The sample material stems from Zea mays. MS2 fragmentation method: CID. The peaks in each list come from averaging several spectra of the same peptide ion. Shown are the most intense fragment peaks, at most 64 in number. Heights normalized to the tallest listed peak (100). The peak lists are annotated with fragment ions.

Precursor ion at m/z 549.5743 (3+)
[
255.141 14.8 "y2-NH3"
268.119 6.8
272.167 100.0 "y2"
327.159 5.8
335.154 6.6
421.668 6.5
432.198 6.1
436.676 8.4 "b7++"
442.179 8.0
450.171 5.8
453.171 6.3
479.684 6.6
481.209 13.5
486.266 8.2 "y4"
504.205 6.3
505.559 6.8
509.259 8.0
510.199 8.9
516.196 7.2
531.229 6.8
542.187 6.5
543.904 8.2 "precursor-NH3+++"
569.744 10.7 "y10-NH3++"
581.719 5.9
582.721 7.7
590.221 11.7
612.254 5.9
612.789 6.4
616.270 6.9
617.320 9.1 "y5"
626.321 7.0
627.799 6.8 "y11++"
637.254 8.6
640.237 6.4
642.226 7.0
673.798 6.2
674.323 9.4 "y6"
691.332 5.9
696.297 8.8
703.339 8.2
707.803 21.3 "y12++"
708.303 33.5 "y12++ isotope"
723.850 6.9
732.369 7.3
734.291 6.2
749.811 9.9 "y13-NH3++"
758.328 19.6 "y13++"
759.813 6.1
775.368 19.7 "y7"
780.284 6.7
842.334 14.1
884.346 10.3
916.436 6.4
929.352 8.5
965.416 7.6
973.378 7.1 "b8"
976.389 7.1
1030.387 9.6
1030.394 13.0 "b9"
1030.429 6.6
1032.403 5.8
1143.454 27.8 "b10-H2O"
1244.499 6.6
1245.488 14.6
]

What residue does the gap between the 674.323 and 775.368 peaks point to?
The gap amounts to 101.045; the matching residue is threonine (T) at residue mass 101.048.

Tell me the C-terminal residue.
Arginine [R].

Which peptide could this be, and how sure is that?
1. MTC[+57.0215]VNHETGMVDPR, 99%

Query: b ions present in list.
b7, b8 and b9.

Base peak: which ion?
m/z 272.167 is identified as y2, representing the last 2 residues (PR), charge 1+.

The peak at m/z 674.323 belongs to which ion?
m/z 674.323 is identified as y6, representing the last 6 residues (GMVDPR), charge 1+.